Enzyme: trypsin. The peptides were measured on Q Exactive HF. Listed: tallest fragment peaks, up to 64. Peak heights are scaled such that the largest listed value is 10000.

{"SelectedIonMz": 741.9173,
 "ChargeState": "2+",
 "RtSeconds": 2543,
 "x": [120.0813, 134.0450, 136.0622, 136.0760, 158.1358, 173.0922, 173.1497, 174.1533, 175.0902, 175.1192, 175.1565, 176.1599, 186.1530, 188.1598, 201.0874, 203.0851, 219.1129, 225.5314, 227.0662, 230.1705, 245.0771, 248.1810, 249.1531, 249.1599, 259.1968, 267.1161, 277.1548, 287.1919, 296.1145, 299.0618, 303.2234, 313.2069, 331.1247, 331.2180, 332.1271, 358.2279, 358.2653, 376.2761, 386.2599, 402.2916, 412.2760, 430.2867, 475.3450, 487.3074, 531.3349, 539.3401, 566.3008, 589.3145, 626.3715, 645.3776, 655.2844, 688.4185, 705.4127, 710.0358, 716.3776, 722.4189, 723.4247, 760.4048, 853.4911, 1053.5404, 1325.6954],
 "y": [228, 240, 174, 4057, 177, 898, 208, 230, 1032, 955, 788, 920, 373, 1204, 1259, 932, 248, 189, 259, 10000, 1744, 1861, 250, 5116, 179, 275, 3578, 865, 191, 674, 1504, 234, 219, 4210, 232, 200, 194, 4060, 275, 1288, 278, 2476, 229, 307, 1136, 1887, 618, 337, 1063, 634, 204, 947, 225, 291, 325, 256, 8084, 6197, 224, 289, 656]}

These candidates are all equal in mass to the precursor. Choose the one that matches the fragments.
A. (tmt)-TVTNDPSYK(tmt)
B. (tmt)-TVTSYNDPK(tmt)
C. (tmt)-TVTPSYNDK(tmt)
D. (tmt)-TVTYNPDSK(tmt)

A, (tmt)-TVTNDPSYK(tmt).

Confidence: 99%
Annotation:
m/z 136.0760: Imm-Y
m/z 230.1705: intact tag
m/z 303.2234: a1
m/z 331.1247: internal-TND
m/z 331.2180: b1
m/z 358.2653: y1-H2O
m/z 376.2761: y1
m/z 402.2916: a2
m/z 412.2760: b2-H2O
m/z 430.2867: b2
m/z 531.3349: b3
m/z 539.3401: y2
m/z 626.3715: y3
m/z 645.3776: b4
m/z 705.4127: y4-H2O
m/z 723.4247: y4
m/z 760.4048: b5
m/z 1053.5404: y7